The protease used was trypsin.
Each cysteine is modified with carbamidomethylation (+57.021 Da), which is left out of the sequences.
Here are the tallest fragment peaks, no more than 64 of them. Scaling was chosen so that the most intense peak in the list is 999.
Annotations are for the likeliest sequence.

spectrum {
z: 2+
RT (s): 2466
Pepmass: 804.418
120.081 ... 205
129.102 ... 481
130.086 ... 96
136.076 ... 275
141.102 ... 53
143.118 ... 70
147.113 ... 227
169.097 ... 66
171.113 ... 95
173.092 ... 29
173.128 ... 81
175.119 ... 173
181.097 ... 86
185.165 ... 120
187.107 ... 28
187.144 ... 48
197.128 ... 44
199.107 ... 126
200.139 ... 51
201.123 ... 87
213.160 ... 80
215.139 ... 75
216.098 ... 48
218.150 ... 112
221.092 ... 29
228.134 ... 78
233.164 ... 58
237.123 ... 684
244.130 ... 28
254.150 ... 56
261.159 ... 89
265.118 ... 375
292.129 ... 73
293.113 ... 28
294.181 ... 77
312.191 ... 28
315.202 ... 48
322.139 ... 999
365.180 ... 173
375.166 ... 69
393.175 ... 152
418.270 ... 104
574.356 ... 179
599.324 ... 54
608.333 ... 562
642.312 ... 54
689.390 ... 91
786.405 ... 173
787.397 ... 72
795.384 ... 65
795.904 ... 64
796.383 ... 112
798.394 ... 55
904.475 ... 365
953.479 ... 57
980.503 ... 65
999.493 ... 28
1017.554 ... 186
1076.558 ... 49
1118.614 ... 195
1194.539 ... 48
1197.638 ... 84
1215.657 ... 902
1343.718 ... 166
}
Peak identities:
129.102  y1-H2O
130.086  y1-NH3
136.076  imm(Y)
141.102  internal AP-CO
147.113  y1
169.097  internal AP
171.113  internal PT-CO
181.097  internal PT-H2O
187.107  internal VS
187.144  internal TI-CO
197.128  internal TI-H2O
199.107  internal PT
200.139  y2-H2O
201.123  y2-NH3
215.139  internal TI
216.098  internal TN
218.150  y2
221.092  internal YG
237.123  a2
244.130  internal GVS
265.118  b2
292.129  internal YGA
294.181  internal PTI-H2O
312.191  internal PTI
322.139  b3
365.180  a4
375.166  b4-H2O
393.175  b4
418.270  y4
574.356  y6
599.324  y12-H2O²⁺
608.333  y12²⁺
642.312  internal PTITND
689.390  y7
786.405  y8-NH3
787.397  b8-H2O
795.904  prec-NH3²⁺
904.475  y9
1017.554  y10
1118.614  y11
1197.638  y12-H2O
1215.657  y12
1343.718  y14
Leading candidate: TYGAPTITNDGVSIAK
Conf.: very strong, 99%
Other candidates: n/a
PTMs: none
Formula: C70H114N18O25
Monoisotopic mass: 1606.8203 Da
Explained intensity: 83%
Precursor neutral mass: 1606.821 Da
Order not fixed by the main ion series: T1-Y2, T8-N9, G11-V12, S13-I14